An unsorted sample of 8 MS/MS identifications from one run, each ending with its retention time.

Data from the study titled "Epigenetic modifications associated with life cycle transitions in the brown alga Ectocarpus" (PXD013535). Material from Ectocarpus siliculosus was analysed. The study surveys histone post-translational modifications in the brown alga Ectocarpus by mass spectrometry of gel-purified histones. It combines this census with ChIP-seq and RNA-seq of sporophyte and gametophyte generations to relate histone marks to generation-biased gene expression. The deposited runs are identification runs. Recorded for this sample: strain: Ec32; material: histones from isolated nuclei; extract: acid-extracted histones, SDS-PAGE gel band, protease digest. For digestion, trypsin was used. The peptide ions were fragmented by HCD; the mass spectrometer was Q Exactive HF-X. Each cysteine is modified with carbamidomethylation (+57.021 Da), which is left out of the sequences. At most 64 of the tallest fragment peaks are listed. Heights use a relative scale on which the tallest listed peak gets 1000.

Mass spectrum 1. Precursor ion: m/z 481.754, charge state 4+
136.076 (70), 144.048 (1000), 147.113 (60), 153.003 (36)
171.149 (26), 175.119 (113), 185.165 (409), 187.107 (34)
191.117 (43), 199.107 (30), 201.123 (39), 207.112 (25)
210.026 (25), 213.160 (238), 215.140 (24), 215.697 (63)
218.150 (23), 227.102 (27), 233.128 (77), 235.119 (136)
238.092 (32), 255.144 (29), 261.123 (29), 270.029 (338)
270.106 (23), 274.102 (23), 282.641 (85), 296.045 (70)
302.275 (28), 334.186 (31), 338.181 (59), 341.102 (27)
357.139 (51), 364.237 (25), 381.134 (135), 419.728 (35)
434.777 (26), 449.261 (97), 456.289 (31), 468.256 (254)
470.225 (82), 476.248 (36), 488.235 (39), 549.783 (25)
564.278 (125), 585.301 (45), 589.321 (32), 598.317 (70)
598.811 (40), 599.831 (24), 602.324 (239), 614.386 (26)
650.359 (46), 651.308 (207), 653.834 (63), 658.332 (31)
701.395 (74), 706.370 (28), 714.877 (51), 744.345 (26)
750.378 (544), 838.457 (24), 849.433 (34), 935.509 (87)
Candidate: LSDATLQPYPHVPKSDR
Certainty: 0.99
Fragment ions: 136.08 imm. Y; 175.12 y1; 201.12 b2; 274.10 int SDA; 334.19 int PHV; 419.73 y7²⁺; 468.26 y8²⁺; 470.23 b5-H2O; 488.24 b5; 549.78 y9²⁺; 585.30 y5-NH3; 598.32 y10²⁺; 602.32 y5; 653.83 y11-NH3²⁺; 701.40 y6; 838.46 y7; 935.51 y8
tR = 40.4 min

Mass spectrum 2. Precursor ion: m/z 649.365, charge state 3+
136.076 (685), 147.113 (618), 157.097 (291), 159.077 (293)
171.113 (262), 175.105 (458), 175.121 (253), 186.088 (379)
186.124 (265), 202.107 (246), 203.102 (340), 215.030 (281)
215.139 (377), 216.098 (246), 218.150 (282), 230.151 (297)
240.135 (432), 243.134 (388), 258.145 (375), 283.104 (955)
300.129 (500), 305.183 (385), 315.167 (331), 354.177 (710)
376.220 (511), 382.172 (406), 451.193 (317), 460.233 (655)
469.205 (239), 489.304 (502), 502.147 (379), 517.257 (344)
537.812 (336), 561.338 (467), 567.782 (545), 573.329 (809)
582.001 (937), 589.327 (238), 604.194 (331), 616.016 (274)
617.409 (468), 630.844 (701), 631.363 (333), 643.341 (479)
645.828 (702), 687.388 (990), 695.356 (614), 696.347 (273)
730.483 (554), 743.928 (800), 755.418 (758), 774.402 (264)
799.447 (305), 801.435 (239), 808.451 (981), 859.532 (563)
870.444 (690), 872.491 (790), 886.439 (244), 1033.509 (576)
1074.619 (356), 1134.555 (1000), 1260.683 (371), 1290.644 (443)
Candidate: TTKEIIDASQELKIASAK
Certainty: 0.99
Fragment ions: 147.11 y1; 157.10 b3-H2O²⁺; 159.08 int AS; 175.11 a2; 203.10 b2; 215.14 int EI-CO; 216.10 int SQ; 218.15 y2; 230.15 int TK; 240.14 int KE-H2O; 243.13 int EI; 258.15 int KE; 305.18 y3; 376.22 y4; 489.30 y5; 537.81 y10²⁺; 573.33 b5; 582.00 y16³⁺; 630.84 y12²⁺; 687.39 y13²⁺; 730.48 y7; 743.93 y14²⁺; 799.45 y15-H2O²⁺; 801.44 b7; 808.45 y15²⁺; 859.53 y8; 872.49 y16²⁺; 1074.62 y10; 1260.68 y12
tR = 49.6 min

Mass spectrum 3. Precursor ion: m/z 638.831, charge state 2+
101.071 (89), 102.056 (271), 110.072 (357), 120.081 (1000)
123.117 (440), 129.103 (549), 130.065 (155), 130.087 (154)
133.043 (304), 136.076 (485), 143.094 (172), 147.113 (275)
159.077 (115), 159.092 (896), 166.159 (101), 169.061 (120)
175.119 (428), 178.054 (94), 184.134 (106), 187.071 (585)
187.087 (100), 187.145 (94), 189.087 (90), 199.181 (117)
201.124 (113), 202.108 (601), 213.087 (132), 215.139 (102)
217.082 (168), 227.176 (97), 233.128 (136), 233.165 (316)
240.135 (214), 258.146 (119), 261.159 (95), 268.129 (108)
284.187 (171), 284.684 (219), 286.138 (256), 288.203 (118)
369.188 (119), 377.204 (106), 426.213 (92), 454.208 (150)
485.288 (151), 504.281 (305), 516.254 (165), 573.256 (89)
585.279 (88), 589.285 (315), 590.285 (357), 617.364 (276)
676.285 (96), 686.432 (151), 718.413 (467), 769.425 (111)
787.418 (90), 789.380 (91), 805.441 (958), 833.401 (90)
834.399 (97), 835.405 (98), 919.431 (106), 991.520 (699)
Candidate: EGVWSTISLER
Certainty: 0.99
Fragment ions: 102.06 a1; 159.08 a2; 159.09 imm. W; 169.06 b2-H2O; 175.12 y1; 187.07 b2; 258.15 a3; 268.13 b3-H2O; 286.14 b3; 454.21 b4-H2O; 504.28 y4; 617.36 y5; 718.41 y6; 805.44 y7; 991.52 y8
tR = 67.3 min

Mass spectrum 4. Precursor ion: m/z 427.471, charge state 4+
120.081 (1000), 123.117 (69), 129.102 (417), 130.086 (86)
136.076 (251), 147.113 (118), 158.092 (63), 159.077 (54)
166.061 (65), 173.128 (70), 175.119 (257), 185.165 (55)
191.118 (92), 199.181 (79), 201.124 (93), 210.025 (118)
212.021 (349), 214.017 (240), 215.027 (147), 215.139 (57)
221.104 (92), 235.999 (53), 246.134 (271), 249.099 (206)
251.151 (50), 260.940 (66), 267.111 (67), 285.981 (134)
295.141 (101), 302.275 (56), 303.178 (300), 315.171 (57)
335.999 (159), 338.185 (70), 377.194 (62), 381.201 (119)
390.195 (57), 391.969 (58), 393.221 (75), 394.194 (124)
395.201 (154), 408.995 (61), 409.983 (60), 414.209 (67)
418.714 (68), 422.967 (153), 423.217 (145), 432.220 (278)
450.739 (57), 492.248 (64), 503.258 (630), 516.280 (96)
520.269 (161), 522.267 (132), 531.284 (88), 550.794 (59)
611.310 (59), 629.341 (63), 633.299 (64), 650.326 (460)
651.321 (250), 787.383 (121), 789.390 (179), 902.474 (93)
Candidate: EHKPDTVIHFAEQR
Certainty: 0.99
Fragment ions: 120.08 imm. F; 158.09 y1-NH3; 173.13 int TV-CO; 175.12 y1; 201.12 int TV; 249.10 b2-H2O; 251.15 int IH; 267.11 b2; 295.14 b5-H2O²⁺; 303.18 y2; 377.19 b3-H2O; 394.19 y6²⁺; 395.20 b3; 414.21 y3-H2O; 422.97 prec-H2O⁴⁺; 423.22 prec-NH3⁴⁺; 432.22 y3; 450.74 y7²⁺; 503.26 y4; 520.27 b9-H2O²⁺; 550.79 y9²⁺; 633.30 y5-NH3; 650.33 y5; 787.38 y6; 789.39 b7-H2O; 902.47 b8-H2O
tR = 32.2 min

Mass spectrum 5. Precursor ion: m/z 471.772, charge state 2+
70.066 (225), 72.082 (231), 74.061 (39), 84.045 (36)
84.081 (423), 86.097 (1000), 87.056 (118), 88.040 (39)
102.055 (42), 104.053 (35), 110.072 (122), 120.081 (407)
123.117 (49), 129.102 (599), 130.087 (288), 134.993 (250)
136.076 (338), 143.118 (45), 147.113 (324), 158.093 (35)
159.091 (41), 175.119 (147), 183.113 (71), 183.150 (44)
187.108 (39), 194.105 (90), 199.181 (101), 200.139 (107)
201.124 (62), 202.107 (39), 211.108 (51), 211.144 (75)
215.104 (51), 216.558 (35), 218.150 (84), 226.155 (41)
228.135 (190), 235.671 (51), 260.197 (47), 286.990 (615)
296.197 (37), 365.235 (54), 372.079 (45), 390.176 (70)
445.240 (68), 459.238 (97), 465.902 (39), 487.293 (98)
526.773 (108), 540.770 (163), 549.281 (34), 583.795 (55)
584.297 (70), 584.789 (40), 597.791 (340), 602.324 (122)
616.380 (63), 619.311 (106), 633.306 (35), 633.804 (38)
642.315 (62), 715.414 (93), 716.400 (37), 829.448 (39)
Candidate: INIDAIQR
Certainty: 0.99
Fragment ions: 84.05 imm. Q-NH3; 86.10 imm. L/I; 87.06 imm. N; 88.04 imm. D; 158.09 y1-NH3; 175.12 y1; 200.14 a2; 211.11 b2-NH3; 228.14 b2; 487.29 y4; 602.32 y5; 715.41 y6; 829.45 y7
tR = 45.0 min

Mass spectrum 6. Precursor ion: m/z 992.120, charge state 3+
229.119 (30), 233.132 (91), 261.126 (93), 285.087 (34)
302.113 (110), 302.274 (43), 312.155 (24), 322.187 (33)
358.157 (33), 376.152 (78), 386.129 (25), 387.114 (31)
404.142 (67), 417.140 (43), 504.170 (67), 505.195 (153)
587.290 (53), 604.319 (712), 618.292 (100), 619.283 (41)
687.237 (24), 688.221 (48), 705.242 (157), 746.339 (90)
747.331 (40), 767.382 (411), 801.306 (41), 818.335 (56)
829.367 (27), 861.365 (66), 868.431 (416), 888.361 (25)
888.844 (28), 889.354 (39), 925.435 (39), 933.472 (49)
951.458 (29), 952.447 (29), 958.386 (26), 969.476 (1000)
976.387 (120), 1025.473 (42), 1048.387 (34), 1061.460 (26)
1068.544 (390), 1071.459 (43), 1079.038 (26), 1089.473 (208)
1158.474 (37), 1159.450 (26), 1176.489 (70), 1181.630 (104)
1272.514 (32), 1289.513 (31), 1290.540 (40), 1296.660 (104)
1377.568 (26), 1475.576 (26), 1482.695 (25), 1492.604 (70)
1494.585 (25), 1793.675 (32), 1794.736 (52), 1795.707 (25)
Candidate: M(+15.99)LDELQDDISNSDWDLVTTYPNAFR
Certainty: 0.99
Fragment ions: 229.12 int LD; 233.13 a2; 261.13 b2; 302.11 int DW; 312.16 b3-CH4SO; 322.19 y2; 358.16 int LDE; 376.15 b3; 404.14 int SNSD; 417.14 int DWD; 504.17 int SDWD; 505.20 b4; 587.29 y5-NH3; 604.32 y5; 746.34 b6; 767.38 y6; 861.37 b7; 868.43 y7; 951.46 y8-H2O; 952.45 y8-NH3; 958.39 b8-H2O; 969.48 y8; 976.39 b8; 1025.47 b9-CH4SO; 1068.54 y9; 1071.46 b9-H2O; 1089.47 b9; 1181.63 y10; 1290.54 b11; 1296.66 y11; 1377.57 b12; 1475.58 b13-NH3; 1492.60 b13
tR = 96.0 min

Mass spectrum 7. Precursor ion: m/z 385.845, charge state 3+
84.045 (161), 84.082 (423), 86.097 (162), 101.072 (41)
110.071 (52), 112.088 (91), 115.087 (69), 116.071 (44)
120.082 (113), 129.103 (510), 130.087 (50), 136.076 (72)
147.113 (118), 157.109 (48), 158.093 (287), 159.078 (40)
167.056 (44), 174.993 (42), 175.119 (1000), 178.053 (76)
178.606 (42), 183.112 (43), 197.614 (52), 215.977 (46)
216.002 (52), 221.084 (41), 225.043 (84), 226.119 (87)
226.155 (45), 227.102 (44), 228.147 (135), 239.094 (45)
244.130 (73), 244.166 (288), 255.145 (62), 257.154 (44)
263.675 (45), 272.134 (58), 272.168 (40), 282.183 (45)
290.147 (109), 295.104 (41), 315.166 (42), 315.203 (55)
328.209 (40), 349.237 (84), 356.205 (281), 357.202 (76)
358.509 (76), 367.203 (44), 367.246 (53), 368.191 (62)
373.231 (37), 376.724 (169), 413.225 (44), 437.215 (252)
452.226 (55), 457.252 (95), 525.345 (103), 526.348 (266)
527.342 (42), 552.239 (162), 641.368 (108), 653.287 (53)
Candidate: RAQM(+15.99)TDFDR
Certainty: 0.99
Fragment ions: 84.05 imm. Q-NH3; 101.07 imm. Q; 112.09 imm. R-NH3; 120.08 imm. F; 157.11 y1-H2O; 158.09 y1-NH3; 175.12 y1; 178.61 b3²⁺; 228.15 b2; 272.13 y2-H2O; 290.15 y2; 328.21 a3; 356.21 b3; 437.22 y3; 552.24 y4; 653.29 y5
tR = 20.2 min

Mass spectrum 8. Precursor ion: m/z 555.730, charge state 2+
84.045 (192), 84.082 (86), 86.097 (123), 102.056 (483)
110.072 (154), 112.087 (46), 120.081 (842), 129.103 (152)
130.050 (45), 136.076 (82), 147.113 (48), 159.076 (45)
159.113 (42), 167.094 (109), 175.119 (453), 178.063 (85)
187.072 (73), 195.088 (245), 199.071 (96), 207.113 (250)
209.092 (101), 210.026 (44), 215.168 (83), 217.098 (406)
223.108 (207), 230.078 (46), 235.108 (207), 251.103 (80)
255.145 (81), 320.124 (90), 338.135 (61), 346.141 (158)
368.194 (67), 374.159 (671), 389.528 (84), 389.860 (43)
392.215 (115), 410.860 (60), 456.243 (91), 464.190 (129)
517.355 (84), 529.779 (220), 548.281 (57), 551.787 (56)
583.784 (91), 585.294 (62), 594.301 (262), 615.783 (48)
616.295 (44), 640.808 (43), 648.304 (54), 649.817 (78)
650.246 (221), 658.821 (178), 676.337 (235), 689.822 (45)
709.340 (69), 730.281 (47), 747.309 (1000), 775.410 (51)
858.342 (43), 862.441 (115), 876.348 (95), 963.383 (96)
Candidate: FSEPGECER
Certainty: 0.99
Fragment ions: 84.05 imm. E-H2O; 102.06 imm. E; 112.09 imm. R-NH3; 120.08 imm. F; 159.08 int GE-CO; 175.12 y1; 187.07 int GE; 207.11 a2; 217.10 b2-H2O; 235.11 b2; 346.14 b3-H2O; 374.16 y6²⁺; 464.19 y3; 730.28 y6-NH3; 747.31 y6; 858.34 y7-H2O; 876.35 y7; 963.38 y8
tR = 27.3 min